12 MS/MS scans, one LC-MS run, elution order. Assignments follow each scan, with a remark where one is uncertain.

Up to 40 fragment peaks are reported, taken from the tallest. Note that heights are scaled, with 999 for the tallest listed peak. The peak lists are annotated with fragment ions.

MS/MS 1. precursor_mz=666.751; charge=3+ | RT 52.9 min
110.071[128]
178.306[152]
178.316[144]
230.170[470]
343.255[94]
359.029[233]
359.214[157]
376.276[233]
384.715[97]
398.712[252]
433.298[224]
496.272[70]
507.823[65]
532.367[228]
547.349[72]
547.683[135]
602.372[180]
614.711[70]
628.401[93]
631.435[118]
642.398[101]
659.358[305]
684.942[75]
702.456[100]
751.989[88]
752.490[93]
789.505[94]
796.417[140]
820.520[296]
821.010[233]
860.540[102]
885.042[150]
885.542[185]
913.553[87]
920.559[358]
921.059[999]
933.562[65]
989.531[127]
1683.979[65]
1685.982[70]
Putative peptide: not identified

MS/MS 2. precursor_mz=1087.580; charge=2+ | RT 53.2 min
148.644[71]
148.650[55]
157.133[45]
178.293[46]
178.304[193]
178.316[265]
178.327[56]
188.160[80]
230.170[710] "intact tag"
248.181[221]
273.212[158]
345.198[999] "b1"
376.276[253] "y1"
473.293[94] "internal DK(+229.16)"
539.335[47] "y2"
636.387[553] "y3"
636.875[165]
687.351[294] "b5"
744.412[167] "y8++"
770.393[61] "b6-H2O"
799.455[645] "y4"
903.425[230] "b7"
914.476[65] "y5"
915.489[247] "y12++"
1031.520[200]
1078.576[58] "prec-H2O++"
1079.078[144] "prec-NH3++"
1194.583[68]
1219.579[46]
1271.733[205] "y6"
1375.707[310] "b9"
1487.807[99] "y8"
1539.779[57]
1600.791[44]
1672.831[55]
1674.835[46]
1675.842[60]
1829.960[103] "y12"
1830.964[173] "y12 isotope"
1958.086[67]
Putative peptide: (+229.16)-N(+0.98)GGIDTDK(+229.16)DYPYK(+229.16) [0.99]
Backbone bonds with an ion: 8 of 12

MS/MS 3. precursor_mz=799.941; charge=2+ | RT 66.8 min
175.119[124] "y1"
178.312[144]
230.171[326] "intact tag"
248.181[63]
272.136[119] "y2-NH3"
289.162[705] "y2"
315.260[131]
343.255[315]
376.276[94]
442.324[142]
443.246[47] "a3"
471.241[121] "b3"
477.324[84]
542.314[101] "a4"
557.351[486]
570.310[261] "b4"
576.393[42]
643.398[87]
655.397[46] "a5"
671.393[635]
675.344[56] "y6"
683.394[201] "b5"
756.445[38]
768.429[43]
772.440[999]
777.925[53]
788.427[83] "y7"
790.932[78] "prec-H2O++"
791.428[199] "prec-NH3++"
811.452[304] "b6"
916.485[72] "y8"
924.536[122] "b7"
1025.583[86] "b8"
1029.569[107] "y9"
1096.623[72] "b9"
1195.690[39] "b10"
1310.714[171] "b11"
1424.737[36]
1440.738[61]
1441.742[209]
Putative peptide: (+229.16)-D(-18.01)GSVLQLTAVDNR [0.60]; or (+229.16)-DGS(-18.01)VLQLTAVDNR [0.30]
Positional isomers that this scan does not fully resolve.

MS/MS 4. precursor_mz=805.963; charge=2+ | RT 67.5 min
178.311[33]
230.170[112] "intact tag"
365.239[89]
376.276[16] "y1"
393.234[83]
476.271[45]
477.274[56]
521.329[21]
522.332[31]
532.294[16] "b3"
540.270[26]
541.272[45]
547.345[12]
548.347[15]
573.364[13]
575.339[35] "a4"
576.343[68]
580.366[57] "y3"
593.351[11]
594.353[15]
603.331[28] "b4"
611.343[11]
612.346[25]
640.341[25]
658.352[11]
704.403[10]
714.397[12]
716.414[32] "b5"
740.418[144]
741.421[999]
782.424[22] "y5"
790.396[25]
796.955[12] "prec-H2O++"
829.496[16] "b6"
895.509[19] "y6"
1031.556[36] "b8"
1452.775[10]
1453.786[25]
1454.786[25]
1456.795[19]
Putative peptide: (+229.16)-SSQALLSN(+0.98)GFK(+229.16) [0.85]; or other [0.15]
Backbone bonds with an ion: 6 of 10

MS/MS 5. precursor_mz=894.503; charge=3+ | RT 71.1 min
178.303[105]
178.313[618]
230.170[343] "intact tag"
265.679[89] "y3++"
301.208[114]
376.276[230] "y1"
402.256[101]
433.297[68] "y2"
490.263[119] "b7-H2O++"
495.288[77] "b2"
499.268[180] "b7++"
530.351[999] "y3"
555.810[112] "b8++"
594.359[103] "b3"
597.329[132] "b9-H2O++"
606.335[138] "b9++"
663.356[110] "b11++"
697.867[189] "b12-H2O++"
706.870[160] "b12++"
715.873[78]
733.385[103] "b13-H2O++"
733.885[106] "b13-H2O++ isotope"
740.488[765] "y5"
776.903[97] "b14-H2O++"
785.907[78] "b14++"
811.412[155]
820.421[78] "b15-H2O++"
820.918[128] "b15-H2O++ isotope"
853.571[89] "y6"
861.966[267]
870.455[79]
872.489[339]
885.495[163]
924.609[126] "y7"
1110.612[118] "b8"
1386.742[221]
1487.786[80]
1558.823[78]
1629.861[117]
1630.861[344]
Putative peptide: (+229.16)-QHVSTSQLTGGSASSVALPLPGK(+229.16) with an M+1 precursor [0.90]
Backbone bonds with an ion: 14 of 22

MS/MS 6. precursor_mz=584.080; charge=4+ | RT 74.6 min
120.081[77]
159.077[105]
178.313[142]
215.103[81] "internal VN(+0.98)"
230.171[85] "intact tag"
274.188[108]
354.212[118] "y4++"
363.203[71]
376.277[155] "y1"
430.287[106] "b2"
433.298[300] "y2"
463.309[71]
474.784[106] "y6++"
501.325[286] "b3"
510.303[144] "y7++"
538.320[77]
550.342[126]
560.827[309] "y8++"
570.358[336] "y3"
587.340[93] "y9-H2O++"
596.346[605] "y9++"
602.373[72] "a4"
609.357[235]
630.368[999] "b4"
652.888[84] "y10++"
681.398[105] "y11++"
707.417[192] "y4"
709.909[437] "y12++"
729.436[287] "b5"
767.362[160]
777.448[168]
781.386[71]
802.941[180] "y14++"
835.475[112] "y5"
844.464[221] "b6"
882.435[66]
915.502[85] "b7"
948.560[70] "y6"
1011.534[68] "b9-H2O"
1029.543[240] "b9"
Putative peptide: (+229.16)-SLAEVN(+0.98)AGGIATAIQHHGK(+229.16) [0.99]
Backbone bonds with an ion: 17 of 18

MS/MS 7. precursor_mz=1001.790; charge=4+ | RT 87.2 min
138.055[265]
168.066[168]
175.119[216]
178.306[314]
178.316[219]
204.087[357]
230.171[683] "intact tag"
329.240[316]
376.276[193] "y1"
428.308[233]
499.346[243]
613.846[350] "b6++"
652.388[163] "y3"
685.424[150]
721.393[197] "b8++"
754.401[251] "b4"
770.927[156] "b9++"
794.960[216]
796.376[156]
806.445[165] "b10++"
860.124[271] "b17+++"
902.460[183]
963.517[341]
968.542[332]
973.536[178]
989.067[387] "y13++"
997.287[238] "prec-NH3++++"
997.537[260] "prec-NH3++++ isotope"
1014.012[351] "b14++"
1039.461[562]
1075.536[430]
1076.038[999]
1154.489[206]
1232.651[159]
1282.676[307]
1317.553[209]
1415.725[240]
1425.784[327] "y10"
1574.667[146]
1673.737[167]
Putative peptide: (+229.16)-FVYDK(+229.16)DSQVAEGNDHGK(+229.16)PTLLGYEEFK(+229.16) with an M+1 precursor [0.90]
Backbone bonds with an ion: 9 of 26

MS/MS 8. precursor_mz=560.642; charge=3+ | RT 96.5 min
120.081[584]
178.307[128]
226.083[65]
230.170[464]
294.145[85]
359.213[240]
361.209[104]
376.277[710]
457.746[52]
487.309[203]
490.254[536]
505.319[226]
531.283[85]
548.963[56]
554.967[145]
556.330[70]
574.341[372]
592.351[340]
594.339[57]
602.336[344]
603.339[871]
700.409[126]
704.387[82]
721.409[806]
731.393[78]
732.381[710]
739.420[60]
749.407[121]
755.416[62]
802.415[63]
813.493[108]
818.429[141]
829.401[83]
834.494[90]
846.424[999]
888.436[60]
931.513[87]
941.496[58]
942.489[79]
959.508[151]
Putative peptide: unassigned

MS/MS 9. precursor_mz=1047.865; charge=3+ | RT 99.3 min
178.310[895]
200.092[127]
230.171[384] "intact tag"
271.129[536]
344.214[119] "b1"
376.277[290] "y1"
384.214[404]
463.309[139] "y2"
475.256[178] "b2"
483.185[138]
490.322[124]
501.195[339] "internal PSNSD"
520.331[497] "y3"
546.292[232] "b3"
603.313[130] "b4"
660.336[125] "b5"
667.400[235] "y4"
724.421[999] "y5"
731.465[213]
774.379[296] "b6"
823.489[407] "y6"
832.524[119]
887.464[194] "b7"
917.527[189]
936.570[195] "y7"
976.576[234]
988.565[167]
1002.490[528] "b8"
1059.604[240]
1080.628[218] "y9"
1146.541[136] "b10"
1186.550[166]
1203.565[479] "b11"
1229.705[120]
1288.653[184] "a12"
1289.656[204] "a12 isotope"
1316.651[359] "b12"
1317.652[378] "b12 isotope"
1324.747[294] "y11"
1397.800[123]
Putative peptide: (+229.16)-NMAGGNLN(+0.98)GSGLPSNSDPFGSLVGFGSK(+229.16) with an M+1 precursor [0.90]
Backbone bonds with an ion: 20 of 27

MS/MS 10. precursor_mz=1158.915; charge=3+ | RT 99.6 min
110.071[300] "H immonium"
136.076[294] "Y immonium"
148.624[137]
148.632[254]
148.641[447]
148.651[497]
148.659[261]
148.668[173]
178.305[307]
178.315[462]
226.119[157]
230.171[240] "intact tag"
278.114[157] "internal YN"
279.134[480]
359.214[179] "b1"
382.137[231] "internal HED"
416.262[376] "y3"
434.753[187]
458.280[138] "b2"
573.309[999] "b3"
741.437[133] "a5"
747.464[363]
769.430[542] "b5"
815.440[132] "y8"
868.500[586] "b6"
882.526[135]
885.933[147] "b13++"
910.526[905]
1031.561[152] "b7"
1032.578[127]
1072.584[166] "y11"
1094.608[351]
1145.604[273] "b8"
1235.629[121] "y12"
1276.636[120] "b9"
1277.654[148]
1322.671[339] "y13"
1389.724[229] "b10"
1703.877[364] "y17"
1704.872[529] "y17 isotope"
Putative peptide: (+229.16)-EVDPVVYNMLHEDPGNISYSAVGGLGDQIR with an M+1 precursor [0.99]
Backbone bonds with an ion: 15 of 29

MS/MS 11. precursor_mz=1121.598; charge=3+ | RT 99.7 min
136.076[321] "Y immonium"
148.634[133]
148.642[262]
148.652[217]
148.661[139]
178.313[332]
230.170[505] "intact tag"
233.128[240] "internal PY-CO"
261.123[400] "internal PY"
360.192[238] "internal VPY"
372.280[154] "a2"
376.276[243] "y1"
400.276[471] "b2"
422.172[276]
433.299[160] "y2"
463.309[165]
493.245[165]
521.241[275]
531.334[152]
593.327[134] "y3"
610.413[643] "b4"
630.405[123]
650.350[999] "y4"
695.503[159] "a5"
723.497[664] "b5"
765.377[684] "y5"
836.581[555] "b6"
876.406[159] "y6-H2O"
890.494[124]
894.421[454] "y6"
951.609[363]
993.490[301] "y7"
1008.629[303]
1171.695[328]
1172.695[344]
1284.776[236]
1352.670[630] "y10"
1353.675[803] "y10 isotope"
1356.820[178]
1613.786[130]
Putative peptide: (+229.16)-GLPIILNGYIAGQEAGNVPYVVEN(+0.98)GC(+57.02)GK(+229.16) with an M+1 precursor [0.90]
Backbone bonds with an ion: 12 of 27

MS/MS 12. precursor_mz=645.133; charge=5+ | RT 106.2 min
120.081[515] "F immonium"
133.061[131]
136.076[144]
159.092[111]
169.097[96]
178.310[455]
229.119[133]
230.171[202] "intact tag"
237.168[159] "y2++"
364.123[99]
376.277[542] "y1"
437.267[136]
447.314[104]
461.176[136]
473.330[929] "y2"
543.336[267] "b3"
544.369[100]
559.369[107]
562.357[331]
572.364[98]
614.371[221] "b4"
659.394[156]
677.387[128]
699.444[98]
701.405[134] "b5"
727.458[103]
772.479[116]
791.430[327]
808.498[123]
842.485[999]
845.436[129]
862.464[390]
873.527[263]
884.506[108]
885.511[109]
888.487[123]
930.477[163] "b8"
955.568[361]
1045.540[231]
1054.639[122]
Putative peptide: (+229.16)-ELAASGN(+0.98)GFTSDSLFGDVFSVTSTQPK(+229.16) [0.60]; or other [0.40]

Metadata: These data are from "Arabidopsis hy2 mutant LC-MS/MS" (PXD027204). The sample was obtained from Arabidopsis thaliana. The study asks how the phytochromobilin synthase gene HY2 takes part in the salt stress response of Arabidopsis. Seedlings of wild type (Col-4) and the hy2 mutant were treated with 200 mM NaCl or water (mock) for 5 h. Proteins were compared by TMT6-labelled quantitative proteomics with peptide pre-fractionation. Recorded for this sample: strain: Col-4; material: seedlings; genotype: wild type; medium: half-strength Murashige and Skoog, 1% sucrose, agar; fraction: 5. Enzymatic digestion was performed using trypsin. Fragment spectra were generated by HCD and measured on Orbitrap Fusion Lumos.